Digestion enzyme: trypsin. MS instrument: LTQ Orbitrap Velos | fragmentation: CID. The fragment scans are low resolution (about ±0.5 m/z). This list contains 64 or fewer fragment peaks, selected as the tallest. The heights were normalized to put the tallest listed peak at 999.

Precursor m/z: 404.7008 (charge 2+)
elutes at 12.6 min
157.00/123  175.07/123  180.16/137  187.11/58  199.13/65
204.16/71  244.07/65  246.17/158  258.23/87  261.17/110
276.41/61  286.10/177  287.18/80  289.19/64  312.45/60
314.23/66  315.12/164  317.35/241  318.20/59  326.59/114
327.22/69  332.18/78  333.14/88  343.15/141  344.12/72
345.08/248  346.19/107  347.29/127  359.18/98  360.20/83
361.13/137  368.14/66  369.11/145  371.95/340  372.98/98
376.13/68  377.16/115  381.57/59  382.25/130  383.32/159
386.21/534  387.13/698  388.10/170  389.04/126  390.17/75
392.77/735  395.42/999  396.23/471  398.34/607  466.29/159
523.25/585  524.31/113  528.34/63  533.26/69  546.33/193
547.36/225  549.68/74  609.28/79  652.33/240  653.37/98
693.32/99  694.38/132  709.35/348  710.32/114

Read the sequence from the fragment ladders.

From precursor m/z 404.7008 and charge 2+, the neutral mass comes to 807.387 Da.

y ladder (C-terminus first), start = water + proton (19.018):
y1 175.07: +156.05 = R
y2 246.17: +71.10 = A
y4 466.29: +220.12 = possibly G + Y
y5 523.25: +56.96 = G
y6 652.33: +129.08 = E
y7 709.35: +57.02 = G
Remainder from the last y ion to MH+: 99.04 = V

Take a proton (1.007) as the start and read the b series from the N-terminus:
b(n) 286.10: +285.09 = possibly E + R, or V + W
b(n) 343.15: +57.05 = G

These steps get as far as VGEG<gap 220.12>AR, leaving the gaps open.

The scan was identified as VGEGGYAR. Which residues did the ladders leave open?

The gap of 220.12 is GY, calculated 220.085.
Calculated mass 807.388 Da; observed 807.387 Da.

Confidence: near certain
Peaks accounted for: {"175.07": "y1", "246.17": "y2", "258.23": "a3", "286.10": "b3", "343.15": "b4", "382.25": "b5-H2O", "395.42": "precursor-H2O^2+", "466.29": "y4", "523.25": "y5", "524.31": "y5 isotope", "652.33": "y6", "653.37": "y6 isotope", "709.35": "y7", "710.32": "y7 isotope"}